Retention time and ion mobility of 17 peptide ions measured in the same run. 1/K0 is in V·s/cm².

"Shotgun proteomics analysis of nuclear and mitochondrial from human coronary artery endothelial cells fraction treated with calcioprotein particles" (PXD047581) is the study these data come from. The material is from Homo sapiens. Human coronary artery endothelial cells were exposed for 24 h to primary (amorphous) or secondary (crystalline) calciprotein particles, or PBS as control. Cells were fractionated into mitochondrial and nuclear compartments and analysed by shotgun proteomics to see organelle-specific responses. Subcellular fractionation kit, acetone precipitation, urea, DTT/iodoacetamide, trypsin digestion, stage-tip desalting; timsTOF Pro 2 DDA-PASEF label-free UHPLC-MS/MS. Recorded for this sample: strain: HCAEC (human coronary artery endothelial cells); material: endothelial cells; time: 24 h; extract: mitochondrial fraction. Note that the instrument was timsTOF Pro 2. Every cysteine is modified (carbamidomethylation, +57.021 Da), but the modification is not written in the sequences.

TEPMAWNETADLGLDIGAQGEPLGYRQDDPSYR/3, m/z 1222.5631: 45.1 min, 1/K0 1.119
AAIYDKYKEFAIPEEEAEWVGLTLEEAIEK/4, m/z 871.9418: 52.5 min, 1/K0 1.047
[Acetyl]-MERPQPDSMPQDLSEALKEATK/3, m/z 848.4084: 41.6 min, 1/K0 1.032
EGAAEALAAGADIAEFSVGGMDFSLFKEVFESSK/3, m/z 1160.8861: 54.0 min, 1/K0 1.158
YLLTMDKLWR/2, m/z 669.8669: 37.9 min, 1/K0 0.970
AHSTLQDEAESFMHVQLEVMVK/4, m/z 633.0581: 45.6 min, 1/K0 0.892
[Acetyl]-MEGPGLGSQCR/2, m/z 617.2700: 21.9 min, 1/K0 0.929
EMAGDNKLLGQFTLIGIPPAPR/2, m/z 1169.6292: 47.7 min, 1/K0 1.257
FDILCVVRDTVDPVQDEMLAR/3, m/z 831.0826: 51.4 min, 1/K0 0.936
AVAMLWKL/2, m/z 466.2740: 41.1 min, 1/K0 0.792
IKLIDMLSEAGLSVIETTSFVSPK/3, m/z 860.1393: 53.7 min, 1/K0 1.011
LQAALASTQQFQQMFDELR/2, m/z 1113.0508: 49.4 min, 1/K0 1.199
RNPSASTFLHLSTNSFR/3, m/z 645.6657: 27.2 min, 1/K0 0.922
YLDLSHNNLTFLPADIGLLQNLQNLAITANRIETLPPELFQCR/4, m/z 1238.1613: 54.4 min, 1/K0 1.081
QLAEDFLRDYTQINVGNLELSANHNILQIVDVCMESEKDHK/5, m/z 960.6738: 51.2 min, 1/K0 1.088
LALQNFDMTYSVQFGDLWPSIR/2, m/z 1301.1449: 52.5 min, 1/K0 1.336
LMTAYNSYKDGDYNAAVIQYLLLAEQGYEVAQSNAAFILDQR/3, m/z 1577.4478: 54.0 min, 1/K0 1.306